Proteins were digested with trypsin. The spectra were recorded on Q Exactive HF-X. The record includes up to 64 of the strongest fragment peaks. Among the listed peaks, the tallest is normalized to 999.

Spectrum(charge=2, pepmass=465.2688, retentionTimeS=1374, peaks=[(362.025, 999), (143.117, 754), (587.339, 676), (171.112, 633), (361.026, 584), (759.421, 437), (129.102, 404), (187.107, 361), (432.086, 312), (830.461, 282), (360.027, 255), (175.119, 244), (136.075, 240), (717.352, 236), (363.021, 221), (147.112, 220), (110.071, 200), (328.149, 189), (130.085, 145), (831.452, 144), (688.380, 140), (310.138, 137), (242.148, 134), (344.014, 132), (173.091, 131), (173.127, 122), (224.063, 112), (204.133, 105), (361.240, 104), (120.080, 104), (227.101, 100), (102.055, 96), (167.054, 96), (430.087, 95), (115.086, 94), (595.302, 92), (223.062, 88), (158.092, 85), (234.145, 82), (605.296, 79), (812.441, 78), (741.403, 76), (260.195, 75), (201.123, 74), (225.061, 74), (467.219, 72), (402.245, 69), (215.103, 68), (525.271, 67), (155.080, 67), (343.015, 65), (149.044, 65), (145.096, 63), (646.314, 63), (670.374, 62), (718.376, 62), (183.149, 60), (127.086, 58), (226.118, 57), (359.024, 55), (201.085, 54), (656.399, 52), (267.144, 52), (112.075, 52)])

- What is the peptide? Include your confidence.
  VAATPETIK, 0.99

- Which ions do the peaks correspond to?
  102.055 is immonium E; 129.102 is y1-H2O; 130.085 is y1-NH3; 143.117 is a2; 147.112 is y1; 171.112 is b2; 242.148 is b3; 260.195 is y2; 310.138 is internal TPE-H2O; 328.149 is internal TPE; 361.240 is y3; 587.339 is y5; 670.374 is y6-H2O; 688.380 is y6; 741.403 is y7-H2O; 759.421 is y7; 812.441 is y8-H2O; 830.461 is y8

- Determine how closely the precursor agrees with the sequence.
  The calculated value is m/z 465.2687, and the resulting error is +0.1 ppm.

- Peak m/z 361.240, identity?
  m/z 361.240 is identified as y3, representing the last 3 residues (TIK), charge 1+.

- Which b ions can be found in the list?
  b2 and b3.

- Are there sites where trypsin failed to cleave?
  Zero missed sites.